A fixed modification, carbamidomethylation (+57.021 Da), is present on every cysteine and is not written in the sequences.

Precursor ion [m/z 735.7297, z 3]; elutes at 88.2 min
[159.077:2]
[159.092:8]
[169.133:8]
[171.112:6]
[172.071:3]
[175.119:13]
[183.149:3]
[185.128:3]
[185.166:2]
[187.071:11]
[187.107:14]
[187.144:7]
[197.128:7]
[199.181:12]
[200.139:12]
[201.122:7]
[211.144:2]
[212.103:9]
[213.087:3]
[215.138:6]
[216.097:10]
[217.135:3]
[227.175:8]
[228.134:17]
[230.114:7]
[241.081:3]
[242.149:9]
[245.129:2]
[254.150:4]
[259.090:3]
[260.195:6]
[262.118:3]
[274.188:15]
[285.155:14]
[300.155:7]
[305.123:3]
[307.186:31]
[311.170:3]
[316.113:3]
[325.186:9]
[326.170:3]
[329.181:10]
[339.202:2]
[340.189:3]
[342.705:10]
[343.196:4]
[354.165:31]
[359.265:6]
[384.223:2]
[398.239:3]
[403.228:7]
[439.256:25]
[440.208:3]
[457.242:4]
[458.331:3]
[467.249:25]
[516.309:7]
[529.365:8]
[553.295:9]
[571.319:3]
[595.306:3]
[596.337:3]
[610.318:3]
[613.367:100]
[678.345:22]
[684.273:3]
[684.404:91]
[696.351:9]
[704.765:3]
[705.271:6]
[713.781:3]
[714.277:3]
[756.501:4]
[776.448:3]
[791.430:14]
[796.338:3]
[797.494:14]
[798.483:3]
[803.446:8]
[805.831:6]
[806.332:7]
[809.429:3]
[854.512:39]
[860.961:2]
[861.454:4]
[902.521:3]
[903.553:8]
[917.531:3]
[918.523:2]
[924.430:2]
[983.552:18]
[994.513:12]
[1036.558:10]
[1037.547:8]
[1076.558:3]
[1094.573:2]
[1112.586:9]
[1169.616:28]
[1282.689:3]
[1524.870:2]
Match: [Gln->pyro-Glu]-QELIQTINLGEEGIAPLEVR
Confidence: 99%
Elemental formula: C97H161N25O33 | Calculated mass: 2204.1689 Da | Precursor mass error: -0.7 ppm | Protein: Methanethiol oxidase (PSYICH_LOCUS7203, A0A9P0CVX5) | Location: 237-256 | Precursor neutral mass: 2204.167 Da | Order not fixed by the main ion series: Q1-E2
Fragment matches: 159.077 internal-GE-28; 171.112 internal-LG; 175.119 y1; 183.149 internal-PL-28; 185.128 internal-IA; 187.071 internal-GE; 187.144 internal-TI-28; 197.128 internal-TI-18; 199.181 internal-LI-28; 200.139 internal-IN-28; 211.144 internal-PL; 212.103 internal-QT-18; 213.087 a2; 215.138 internal-TI; 227.175 internal-LI; 228.134 internal-IN; 230.114 internal-QT; 241.081 b2; 242.149 internal-IQ; 259.090 internal-EE; 274.188 y2; 285.155 internal-NLG; 300.155 internal-LGE; 307.186 y5^2+; 311.170 internal-TIN-18; 316.113 internal-GEE; 325.186 internal-IQT-18; 326.170 a3; 329.181 internal-TIN; 339.202 internal-GIAP; 342.705 y6^2+; 343.196 internal-IQT; 354.165 b3; 398.239 internal-INLG; 403.228 y3; 439.256 a4; 457.242 internal-QTIN; 467.249 b4; 516.309 y4; 595.306 b5; 596.337 y5-17; 613.367 y5; 678.345 b6-18; 684.404 y6; 696.351 b6; 791.430 b7-18; 797.494 y7; 809.429 b7; 854.512 y8; 860.961 y16-18^2+; 861.454 y16-17^2+; 983.552 y9; 1036.558 b9; 1076.558 b10-17; 1094.573 y10-18; 1112.586 y10; 1169.616 y11; 1282.689 y12

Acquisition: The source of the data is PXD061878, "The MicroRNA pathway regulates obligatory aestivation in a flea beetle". This one is from Psylliodes chrysocephalus. Recorded for this sample: material: whole body, adult females (pool of 4). The enzyme used for digestion was trypsin. The measurements used Q Exactive as the mass spectrometer and HCD for fragmentation.